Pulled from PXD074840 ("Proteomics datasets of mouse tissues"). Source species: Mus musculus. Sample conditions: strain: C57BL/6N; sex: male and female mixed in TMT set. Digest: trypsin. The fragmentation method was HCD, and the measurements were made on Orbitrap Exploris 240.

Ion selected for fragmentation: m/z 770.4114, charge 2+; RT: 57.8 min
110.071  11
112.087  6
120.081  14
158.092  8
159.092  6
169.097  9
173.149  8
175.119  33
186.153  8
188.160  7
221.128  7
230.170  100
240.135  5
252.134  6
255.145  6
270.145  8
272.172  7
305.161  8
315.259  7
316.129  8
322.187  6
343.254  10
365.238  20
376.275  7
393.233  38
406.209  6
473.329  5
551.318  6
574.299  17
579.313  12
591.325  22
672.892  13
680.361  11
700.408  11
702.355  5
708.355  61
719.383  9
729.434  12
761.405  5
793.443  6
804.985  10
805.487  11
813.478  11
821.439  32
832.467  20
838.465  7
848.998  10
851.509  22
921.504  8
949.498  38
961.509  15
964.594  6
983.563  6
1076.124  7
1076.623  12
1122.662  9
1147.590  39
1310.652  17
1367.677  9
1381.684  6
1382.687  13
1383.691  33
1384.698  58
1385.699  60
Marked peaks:
y1 175.119
y2 322.187
y5 591.325
y6 719.383
y7 832.467
y8 961.509
y9 1147.590
y9++ 574.299
b1 393.233
b2 579.313
b3 708.355
b4 821.439
b5 949.498
y1-NH3 158.092
y2-NH3 305.161
y3-NH3 406.209
y6-NH3 702.355
a1 365.238
a2 551.318
a3 680.361
a4 793.443
a5 921.504
precursor-H2O++ 761.405
internal-PA 169.097
internal-PAT-H2O 252.134
internal-PAT 270.145
internal-WE 316.129
imm R-NH3 112.087
imm F 120.081
imm W 159.092
tag ion 230.170
First choice: (+229.16)-YWEIQPATFR
Confidence in the match: near certain
Modifications: a TMT 6/10/11-plex tag on the N-terminus; Chemical formula: C71[13C]4H107N16[15N]O18; Calculated mass: 1538.8085 Da; Explained intensity: 58%; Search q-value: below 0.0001; Organism: Mus musculus; Measured neutral mass: 1538.808 Da; Stretches of unproven order: P6-T8